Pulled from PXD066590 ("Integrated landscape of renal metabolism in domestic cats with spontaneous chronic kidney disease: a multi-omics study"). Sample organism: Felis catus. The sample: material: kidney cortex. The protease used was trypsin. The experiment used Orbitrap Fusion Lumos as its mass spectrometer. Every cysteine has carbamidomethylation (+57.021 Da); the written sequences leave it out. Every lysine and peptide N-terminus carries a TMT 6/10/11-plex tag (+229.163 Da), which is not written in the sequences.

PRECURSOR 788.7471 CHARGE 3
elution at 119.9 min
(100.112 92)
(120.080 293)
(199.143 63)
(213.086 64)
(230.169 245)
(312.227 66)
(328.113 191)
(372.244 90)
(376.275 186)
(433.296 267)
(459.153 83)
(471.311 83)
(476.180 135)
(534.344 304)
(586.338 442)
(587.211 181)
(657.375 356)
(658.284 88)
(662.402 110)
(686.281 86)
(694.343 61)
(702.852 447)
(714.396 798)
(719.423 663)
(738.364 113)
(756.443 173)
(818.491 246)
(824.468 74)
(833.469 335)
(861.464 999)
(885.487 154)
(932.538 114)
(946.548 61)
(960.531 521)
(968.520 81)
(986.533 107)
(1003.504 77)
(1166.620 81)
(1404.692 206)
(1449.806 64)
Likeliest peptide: AAVDAGFVPN(+0.98)DMQVGQTGK
Est. probability: 95%
Theoretical neutral mass: 2363.2197 Da
Precursor error: -0.1 ppm
Matched intensity: 84%
Bond coverage: 14 of 18
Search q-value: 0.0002
Protein match: Electron transfer flavoprotein subunit alpha, mitochondrial (ETFA, A0ABI7Y222)
Protein positions: 335-353
Protein's organism: Felis catus
Ion assignments:
861.464 b(7)
714.396 b(6)
719.423 y(5)
960.531 b(8)
702.852 y(11)²⁺
586.338 b(4)
657.375 b(5)
833.469 a(7)
534.344 y(3)
120.080 immonium F
433.296 y(2)
818.491 y(6)
230.169 whole tag
1404.692 y(11)
328.113 internal PN(+0.98)D
376.275 y(1)
587.211 internal PN(+0.98)DMQ
932.538 a(8)
662.402 y(4)
372.244 b(2)
686.281 internal PN(+0.98)DMQV
471.311 b(3)
459.153 internal PN(+0.98)DM
213.086 internal PN(+0.98)
946.548 y(7)
694.343 y(11)-NH3²⁺